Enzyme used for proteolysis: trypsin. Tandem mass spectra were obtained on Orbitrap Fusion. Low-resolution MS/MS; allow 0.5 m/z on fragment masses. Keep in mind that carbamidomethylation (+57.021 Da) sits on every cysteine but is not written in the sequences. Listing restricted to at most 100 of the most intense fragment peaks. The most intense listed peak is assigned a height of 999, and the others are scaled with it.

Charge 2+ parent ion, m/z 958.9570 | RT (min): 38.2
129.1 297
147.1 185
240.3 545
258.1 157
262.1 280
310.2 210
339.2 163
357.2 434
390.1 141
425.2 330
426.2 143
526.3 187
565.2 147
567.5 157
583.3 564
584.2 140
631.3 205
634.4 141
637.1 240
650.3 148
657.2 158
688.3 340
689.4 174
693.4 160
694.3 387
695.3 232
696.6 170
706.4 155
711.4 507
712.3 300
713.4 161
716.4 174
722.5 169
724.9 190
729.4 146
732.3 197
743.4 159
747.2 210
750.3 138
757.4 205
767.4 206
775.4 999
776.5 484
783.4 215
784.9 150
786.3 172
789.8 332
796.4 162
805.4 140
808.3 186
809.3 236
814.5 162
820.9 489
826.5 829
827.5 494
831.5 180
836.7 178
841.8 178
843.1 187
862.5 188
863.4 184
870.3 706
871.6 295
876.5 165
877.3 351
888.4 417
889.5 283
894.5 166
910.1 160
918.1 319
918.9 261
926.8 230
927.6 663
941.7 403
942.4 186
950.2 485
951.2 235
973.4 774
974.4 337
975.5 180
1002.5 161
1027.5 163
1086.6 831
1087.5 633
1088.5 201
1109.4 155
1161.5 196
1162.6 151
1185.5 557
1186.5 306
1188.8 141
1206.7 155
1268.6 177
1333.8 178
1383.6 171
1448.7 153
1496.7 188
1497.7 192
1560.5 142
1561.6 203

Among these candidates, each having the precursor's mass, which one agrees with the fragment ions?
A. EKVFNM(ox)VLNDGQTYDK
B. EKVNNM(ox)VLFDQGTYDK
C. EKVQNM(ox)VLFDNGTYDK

Result: B, EKVNNM(ox)VLFDQGTYDK.

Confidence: high
Annotation: y1 +K (147.1), y2 +D (262.1), y3 +Y (425.2), y4 +T (526.3), y5 +G (583.3), y6 +Q (711.4), y7 +D (826.5), y8 +F (973.4), y9 +L (1086.6), y10 +V (1185.5), y15^2 (894.5), b2 +EK (258.1), b3 +V (357.2), b6 +NNM(ox) (732.3), b7 +V (831.5), b10 +LFD (1206.7), y1-18 (129.1), y6-18 (693.4), y6-17 (694.3), y7-18 (808.3), y7-17 (809.3), b3-18 (339.2), parent-18^2 (950.2), y5 iso1 (584.2), y6 iso1 (712.3), y7 iso1 (827.5), y8 iso1 (974.4), y9 iso1 (1087.5), y10 iso1 (1186.5)